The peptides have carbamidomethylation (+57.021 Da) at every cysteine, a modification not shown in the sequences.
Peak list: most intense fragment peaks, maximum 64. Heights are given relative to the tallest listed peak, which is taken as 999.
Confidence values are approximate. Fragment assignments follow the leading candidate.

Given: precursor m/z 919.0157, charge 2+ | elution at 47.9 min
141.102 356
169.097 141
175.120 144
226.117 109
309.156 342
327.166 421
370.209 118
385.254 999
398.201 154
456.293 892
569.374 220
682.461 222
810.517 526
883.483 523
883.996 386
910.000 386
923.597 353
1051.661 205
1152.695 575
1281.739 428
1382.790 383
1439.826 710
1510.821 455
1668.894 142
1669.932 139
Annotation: 141.102 -> a2; 169.097 -> b2; 175.120 -> y1; 226.117 -> b3; 309.156 -> b4-H2O; 327.166 -> b4; 370.209 -> a5; 385.254 -> y3; 398.201 -> b5; 456.293 -> y4; 569.374 -> y5; 682.461 -> y6; 810.517 -> y7; 883.483 -> y17++; 910.000 -> prec-H2O++; 923.597 -> y8; 1051.661 -> y9; 1152.695 -> y10; 1281.739 -> y11; 1382.790 -> y12; 1439.826 -> y13
Candidates:
1. APGTAGTETQIQLLAPLR [99%]
Chemical formula: C80H137N23O26
Precursor mass error: +3.4 ppm
Share of listed intensity explained: 88%
Cleavages seen: 16 of 17
Protein's organism: Amycolatopsis mediterranei
Order not shown by the fragments: P16-L17

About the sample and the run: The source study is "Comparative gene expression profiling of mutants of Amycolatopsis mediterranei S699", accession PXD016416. Taxonomy: Amycolatopsis mediterranei S699. Sample conditions: material: cells. The protease here was trypsin. Instrument = Q Exactive.